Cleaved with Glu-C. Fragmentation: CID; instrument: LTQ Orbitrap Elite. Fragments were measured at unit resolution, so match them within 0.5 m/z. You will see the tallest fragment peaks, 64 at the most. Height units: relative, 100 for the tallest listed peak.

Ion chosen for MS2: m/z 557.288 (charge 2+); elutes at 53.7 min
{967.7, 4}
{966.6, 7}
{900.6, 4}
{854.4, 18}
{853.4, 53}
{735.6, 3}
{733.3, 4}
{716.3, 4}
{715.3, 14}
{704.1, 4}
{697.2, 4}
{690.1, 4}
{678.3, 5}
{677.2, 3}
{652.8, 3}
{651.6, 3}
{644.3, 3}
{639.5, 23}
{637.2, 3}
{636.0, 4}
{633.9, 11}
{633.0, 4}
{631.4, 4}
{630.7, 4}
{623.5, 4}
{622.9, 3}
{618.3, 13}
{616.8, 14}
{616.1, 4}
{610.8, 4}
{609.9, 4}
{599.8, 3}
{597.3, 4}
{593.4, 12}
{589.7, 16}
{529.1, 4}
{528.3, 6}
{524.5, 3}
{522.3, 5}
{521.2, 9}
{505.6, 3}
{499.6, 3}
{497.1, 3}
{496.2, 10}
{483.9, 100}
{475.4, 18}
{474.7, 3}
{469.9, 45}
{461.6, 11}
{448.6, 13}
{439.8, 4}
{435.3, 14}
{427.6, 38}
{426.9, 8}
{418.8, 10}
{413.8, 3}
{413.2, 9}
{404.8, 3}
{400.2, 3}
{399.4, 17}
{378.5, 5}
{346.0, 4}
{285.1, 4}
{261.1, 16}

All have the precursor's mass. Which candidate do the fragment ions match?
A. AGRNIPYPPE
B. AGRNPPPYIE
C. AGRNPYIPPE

Answer B: AGRNPPPYIE.

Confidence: almost certain, 99%
Assigned peaks:
y2	261.1
b3	285.1
b4	399.4
b8²⁺	427.6
b9²⁺	483.9
b5	496.2
b5+i	497.1
y4	521.2
b6	593.4
y5	618.3
y6	715.3
y6+i	716.3
b8	853.4
b8+i	854.4
b9	966.6
b9+i	967.7